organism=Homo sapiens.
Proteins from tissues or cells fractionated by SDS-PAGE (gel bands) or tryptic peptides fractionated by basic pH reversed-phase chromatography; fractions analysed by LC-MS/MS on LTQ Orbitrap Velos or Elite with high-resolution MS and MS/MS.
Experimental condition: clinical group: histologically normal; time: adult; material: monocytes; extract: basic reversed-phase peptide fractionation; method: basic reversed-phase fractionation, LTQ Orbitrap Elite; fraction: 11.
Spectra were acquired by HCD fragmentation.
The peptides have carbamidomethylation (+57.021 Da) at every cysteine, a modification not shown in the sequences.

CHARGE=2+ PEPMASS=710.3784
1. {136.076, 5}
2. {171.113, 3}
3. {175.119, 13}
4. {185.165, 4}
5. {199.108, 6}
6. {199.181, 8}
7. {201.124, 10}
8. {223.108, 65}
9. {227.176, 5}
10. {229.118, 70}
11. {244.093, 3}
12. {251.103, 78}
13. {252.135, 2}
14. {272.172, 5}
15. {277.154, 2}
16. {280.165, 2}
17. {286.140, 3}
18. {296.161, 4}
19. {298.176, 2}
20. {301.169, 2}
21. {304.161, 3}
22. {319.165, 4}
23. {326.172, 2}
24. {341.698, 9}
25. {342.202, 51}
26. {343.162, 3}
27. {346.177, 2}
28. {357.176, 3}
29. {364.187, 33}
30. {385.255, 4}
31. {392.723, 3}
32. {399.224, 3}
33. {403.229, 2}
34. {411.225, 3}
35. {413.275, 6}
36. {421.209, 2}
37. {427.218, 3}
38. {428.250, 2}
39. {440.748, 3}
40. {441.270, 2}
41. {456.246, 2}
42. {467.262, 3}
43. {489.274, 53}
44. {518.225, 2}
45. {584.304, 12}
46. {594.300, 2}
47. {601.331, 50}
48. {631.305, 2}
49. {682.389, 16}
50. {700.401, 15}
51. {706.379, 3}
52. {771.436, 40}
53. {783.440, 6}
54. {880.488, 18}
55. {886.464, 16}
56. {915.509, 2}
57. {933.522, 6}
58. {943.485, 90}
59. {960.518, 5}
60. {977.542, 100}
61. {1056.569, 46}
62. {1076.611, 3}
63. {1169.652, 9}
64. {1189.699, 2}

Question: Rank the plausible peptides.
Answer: SYLLGDAVPTVER
Confidence in the match: 0.99

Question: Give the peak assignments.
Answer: 136.076 [imm(Y)] | 171.113 [int LG] | 175.119 [y1] | 199.108 [int PT] | 199.181 [int LL-CO] | 201.124 [int TV] | 223.108 [a2] | 227.176 [int LL] | 229.118 [int VE] | 244.093 [int GDA] | 251.103 [b2] | 277.154 [int YL] | 280.165 [int VPT-H2O] | 286.140 [int LGD] | 298.176 [int VPT] | 304.161 [y2] | 341.698 [y6-H2O(2+)] | 343.162 [int GDAV] | 346.177 [b3-H2O] | 357.176 [int LGDA] | 364.187 [b3] | 399.224 [int LLGD] | 403.229 [y3] | 427.218 [int PTVE] | 584.304 [y5-NH3] | 601.331 [y5] | 631.305 [b6-H2O] | 682.389 [y6-H2O] | 700.401 [y6] | 771.436 [y7] | 886.464 [y8] | 943.485 [y9] | 1056.569 [y10] | 1169.652 [y11]

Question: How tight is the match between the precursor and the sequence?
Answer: From the calculated m/z, 710.3775, an error of +1.2 ppm follows.

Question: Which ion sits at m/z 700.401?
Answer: You are looking at y6 at m/z 700.401, which corresponds to the last 6 residues (VPTVER), charge 1+.

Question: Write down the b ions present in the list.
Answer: b2 and b3.

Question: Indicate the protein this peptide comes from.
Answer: Apolipoprotein B receptor (APOBR, Q0VD83), residues 27 to 39.